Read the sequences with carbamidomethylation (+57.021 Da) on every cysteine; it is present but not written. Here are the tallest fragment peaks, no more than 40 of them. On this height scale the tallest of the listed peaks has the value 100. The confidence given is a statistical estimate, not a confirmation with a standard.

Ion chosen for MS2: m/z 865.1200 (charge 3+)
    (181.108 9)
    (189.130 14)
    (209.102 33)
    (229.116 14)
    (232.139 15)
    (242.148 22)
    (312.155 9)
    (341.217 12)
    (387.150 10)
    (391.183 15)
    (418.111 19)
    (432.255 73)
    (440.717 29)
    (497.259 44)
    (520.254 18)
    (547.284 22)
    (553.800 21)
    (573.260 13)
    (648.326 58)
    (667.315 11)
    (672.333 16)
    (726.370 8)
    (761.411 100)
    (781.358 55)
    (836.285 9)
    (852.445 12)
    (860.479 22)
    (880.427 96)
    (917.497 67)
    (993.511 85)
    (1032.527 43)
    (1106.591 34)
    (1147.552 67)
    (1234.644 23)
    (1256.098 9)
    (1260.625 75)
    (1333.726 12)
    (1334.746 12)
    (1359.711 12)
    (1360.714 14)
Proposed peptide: AHPDVFNVLLQVLDDGVLTDSLGR
How sure: 99%
Chemical formula: C115H185N31O37
Precursor error: -6.4 ppm
Bonds covered: 18 of 23
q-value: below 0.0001
Taxon: Nitrospira moscoviensis
Identified fragments:
181.108: a2
209.102: b2
229.116: int(LD)
232.139: y2
242.148: int(LQ)
312.155: int(PDV)
341.217: int(LQV)
387.150: int(DDGV)
391.183: b7^2+
432.255: y4
440.717: b8^2+
497.259: b9^2+
520.254: b5
547.284: y5
553.800: b10^2+
573.260: int(PDVFN)
648.326: y6
667.315: b6
672.333: int(PDVFNV)
761.411: y7
781.358: b7
860.479: y8
880.427: b8
917.497: y9
993.511: b9
1032.527: y10
1106.591: b10
1147.552: y11
1234.644: b11
1260.625: y12
1333.726: b12
1359.711: y13
1360.714: y13 13C

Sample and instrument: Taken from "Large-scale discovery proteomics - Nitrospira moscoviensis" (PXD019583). Taxonomy: Nitrospira moscoviensis. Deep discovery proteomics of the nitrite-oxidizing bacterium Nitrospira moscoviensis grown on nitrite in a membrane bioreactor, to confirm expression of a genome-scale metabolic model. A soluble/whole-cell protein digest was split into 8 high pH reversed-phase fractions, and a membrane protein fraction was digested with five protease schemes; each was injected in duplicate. Recorded for this sample: run type: fraction series; strain: M-1; genome: NZ_CP011801.1; material: cells; medium: NOB mineral salts medium with nitrite; setting: membrane bioreactor, steady state; extract: soluble protein fraction, high pH reversed-phase fractionated; fraction: high pH fraction 8. The protease here was trypsin. MS used: Q Exactive.